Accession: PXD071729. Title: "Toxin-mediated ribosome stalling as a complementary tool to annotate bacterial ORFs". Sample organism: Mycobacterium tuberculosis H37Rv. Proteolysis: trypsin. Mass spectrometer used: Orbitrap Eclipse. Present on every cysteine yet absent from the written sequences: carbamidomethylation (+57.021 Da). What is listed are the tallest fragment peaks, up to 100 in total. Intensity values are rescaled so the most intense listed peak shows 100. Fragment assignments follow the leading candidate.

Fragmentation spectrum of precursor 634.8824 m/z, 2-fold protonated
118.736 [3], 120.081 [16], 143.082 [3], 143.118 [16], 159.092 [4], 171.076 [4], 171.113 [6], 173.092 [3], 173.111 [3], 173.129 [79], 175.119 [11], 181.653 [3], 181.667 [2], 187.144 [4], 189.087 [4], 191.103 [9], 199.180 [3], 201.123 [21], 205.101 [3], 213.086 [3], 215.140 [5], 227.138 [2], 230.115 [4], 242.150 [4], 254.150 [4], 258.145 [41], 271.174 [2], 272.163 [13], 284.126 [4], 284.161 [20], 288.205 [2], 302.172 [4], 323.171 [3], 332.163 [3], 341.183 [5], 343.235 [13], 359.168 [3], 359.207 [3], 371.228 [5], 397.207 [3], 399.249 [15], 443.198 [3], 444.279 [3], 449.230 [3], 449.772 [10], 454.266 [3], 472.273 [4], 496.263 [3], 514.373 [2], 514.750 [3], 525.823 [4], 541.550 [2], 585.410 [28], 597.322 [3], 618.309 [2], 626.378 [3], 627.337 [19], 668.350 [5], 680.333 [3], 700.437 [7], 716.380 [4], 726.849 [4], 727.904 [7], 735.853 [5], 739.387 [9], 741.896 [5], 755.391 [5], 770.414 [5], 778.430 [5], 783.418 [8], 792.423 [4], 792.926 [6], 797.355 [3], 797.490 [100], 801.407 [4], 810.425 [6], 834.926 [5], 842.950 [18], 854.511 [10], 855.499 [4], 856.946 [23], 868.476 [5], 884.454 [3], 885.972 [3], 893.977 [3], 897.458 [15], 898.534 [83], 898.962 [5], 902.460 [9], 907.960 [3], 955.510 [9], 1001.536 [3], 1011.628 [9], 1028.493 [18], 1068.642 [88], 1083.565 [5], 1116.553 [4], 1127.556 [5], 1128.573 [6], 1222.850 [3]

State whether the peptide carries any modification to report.
Modifications to report: none.

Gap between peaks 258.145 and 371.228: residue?
gap=113.083; residue=leucine or isoleucine (L/I); residue mass=113.084

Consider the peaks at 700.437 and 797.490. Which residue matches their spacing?
Gap 97.053: proline (P), residue mass 97.053.

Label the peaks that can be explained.
IG-CO internal at 143.118; IG internal at 171.113; a2 at 173.129; y1 at 175.119; IT-CO internal at 187.144; b2 at 201.123; PD internal at 213.086; IT internal at 215.140; GIT-H2O internal at 254.150; b3 at 258.145; y2-NH3 at 271.174; GIT internal at 272.163; PDA internal at 284.126; y2 at 288.205; a4 at 343.235; b4 at 371.228; PDAL internal at 397.207; y7²⁺ at 399.249; a5 at 444.279; y8²⁺ at 449.772; b5-H2O at 454.266; b5 at 472.273; y4 at 514.373; y10-H2O²⁺ at 525.823; y5 at 585.410; y6 at 700.437; b8 at 755.391; y7 at 797.490; b9 at 868.476; y8 at 898.534; y9 at 1011.628; y10 at 1068.642

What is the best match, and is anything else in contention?
  SIGITPDALILR - 99%

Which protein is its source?
CTP synthase (pyrG, P9WHK7), residues 212 to 223.

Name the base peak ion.
m/z: 797.490 | Ion: y7 | Description: the last 7 residues (PDALILR), charge 1+